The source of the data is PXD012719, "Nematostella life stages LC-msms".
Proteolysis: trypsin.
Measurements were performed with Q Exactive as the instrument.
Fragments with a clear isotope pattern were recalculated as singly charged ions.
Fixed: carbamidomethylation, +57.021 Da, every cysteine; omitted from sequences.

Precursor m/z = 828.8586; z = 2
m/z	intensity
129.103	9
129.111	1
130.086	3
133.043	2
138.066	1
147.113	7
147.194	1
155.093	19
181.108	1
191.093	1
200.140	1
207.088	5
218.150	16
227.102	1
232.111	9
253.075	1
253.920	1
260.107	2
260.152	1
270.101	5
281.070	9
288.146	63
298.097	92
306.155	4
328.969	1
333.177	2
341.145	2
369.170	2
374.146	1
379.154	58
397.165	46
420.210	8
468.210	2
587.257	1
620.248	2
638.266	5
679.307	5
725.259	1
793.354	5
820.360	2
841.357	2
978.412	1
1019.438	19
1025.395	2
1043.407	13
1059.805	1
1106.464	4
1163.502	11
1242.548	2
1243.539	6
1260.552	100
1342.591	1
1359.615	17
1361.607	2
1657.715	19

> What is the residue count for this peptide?
15 residues long.

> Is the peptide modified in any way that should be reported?
The answer is no.

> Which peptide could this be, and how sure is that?
* HCVPGSPENCVSDAK (near certain)

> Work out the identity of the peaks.
y1-18 129.103
y1-17 130.086
imm C(cam) 133.043
y1 147.113
y2-18 200.140
y2 218.150
internal-PE 227.102
internal-CV-28 232.111
internal-CV 260.107
a2 270.101
b2 298.097
y3 333.177
internal-PEN 341.145
a3 369.170
internal-NCV 374.146
b3-18 379.154
b3 397.165
y4 420.210
internal-PGSPE 468.210
b6 638.266
y6 679.307
y7 793.354
b9 978.412
y9 1019.438
y10 1106.464
y11 1163.502
y12-18 1242.548
y12-17 1243.539
y12 1260.552
y13-17 1342.591
y13 1359.615

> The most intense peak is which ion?
It is y12 at m/z 1260.552: the last 12 residues (PGSPENCVSDAK), charge 1+.

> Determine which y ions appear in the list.
y1, y2, y3, y4, y6, y7, y9, y10, y11, y12 and y13.